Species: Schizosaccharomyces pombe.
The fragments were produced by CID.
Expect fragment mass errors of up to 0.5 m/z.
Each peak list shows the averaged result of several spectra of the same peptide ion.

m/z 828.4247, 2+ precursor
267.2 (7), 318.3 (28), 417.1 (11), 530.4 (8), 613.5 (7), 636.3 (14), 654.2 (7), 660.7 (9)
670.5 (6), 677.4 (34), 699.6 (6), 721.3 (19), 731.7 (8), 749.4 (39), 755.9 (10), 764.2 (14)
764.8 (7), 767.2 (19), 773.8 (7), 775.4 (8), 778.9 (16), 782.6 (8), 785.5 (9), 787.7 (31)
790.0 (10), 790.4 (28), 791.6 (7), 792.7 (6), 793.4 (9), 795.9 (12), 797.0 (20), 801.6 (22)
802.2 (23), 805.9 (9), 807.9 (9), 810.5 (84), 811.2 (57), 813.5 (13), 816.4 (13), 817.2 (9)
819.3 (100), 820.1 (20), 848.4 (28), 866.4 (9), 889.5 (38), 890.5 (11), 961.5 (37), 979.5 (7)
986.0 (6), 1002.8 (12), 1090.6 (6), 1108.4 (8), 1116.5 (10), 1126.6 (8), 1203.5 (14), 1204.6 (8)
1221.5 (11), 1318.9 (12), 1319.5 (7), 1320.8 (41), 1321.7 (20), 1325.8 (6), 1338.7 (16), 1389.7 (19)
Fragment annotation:
318.3,y3
417.1,y4
530.4,y5
677.4,y6
790.4,y7
889.5,y8
1002.8,y9
1116.5,y10
1203.5,y11
1318.9,y12
1389.7,y13
764.2,y14++
267.2,b2
654.2,b6
767.2,b7
866.4,b8
979.5,b9
1126.6,b10
1338.7,b12
636.3,b6-H2O
749.4,b7-H2O
848.4,b8-H2O
961.5,b9-H2O
1108.4,b10-H2O
1221.5,b11-H2O
819.3,p-H2O++
791.6,y7 isotope
890.5,y8 isotope
1204.6,y11 isotope
Candidate: EHADSNIVIM(+15.99)LVGNK
Confidence: 0.99
Could also be: -
PTMs: oxidation on M10; Molecular formula: C70H118N20O24S; Calculated mass: 1654.8349 Da; Intensity explained: 50%; Backbone bonds with an ion: 12 of 14